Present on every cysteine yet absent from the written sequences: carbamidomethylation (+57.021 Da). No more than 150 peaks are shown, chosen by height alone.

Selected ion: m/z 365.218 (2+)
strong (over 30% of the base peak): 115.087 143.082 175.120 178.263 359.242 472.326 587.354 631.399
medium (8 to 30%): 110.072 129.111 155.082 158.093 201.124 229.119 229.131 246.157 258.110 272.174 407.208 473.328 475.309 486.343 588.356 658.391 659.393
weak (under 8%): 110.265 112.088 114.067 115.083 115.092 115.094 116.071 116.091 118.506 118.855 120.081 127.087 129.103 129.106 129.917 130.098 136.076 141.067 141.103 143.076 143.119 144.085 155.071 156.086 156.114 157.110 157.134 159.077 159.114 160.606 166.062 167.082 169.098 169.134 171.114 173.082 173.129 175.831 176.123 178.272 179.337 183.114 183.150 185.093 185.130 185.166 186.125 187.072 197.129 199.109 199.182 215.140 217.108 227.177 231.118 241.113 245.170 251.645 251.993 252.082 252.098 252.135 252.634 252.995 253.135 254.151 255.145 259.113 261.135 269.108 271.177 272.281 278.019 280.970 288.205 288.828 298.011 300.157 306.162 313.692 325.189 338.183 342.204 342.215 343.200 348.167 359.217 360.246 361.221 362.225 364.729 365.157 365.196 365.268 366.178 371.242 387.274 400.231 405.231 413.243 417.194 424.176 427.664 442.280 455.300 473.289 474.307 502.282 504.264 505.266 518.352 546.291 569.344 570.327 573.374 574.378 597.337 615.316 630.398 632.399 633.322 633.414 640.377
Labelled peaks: y1 at 175.120 | y2 at 246.157 | y3 at 359.242 | y4 at 472.326 | y5 at 587.354 | y6 at 658.391 | b2 at 143.082 | b3 at 258.110 | y1-H2O at 157.110 | y1-NH3 at 158.093 | y2-NH3 at 229.131 | y3-NH3 at 342.215 | y4-NH3 at 455.300 | y5-H2O at 569.344 | y5-NH3 at 570.327 | y6-H2O at 640.377 | a2 at 115.087 | internal LA-CO at 157.134 | internal AD-CO at 159.077 | internal LA at 185.130 | internal AD at 187.072 | internal LL-CO at 199.182 | internal DL-CO at 201.124 | internal LL at 227.177 | internal DL at 229.119 | internal ADL at 300.157 | internal DLL at 342.204 | internal ADLL at 413.243 | Imm-R-NH3 at 112.088 | b2 iso1 at 144.085 | y1 iso1 at 176.123 | b3 iso1 at 259.113 | y3 iso1 at 360.246 | y4 iso1 at 473.328 | y5 iso1 at 588.356 | y6 iso1 at 659.393
Assignment: AADLLAR
Confidence: fairly high, 90%
Next best: AADILAR - very low, 10%
The I/L forms fit the peaks equally well.
Formula: C31H56N10O10 | Share of listed intensity explained: 62% | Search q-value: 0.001 | Taxon: Rhizobium etli

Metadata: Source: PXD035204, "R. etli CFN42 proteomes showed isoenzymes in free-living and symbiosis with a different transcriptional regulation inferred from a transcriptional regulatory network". Species: Rhizobium etli CFN 42. Protease: trypsin. Precursors were fragmented using HCD; instrument: LTQ.